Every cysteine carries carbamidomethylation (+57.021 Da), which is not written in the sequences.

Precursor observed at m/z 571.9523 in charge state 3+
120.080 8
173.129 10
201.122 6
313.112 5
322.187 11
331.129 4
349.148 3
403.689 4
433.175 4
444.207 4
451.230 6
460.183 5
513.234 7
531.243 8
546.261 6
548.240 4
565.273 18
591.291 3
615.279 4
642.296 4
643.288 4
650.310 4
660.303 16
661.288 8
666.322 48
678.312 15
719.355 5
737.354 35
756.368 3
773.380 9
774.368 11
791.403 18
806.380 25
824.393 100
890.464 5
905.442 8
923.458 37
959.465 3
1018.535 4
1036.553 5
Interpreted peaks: Imm-F 120.080, a2 173.129, b2 201.122, y2 322.187, internal NSF 349.148, y7-H2O 2+ 403.689, b4 444.207, y3 451.230, b5-H2O 513.234, b5 531.243, y4-NH3 548.240, y4 565.273, b6-H2O 660.303, b6-NH3 661.288, y5 666.322, b6 678.312, y6-H2O 719.355, y6 737.354, b7-H2O 773.380, b7-NH3 774.368, b7 791.403, y7-H2O 806.380, y7 824.393, b8 890.464, y8-H2O 905.442, y8 923.458, y9-H2O 1018.535, y9 1036.553
Best candidate: SLENSFLVSATNEFR (high, 99%)
PTMs: none
Monoisotopic mass: 1712.8370 Da
Error: -1.1 ppm
Matched intensity: 90%
Residues the ladder does not order: S1-L2, E3-N4, F14-R15

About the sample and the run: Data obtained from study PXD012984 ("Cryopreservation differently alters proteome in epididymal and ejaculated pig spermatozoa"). The origin of the sample is Sus scrofa domesticus. Experimental condition: material: spermatozoa. Proteins were proteolysed with trypsin. Run on TripleTOF 5600.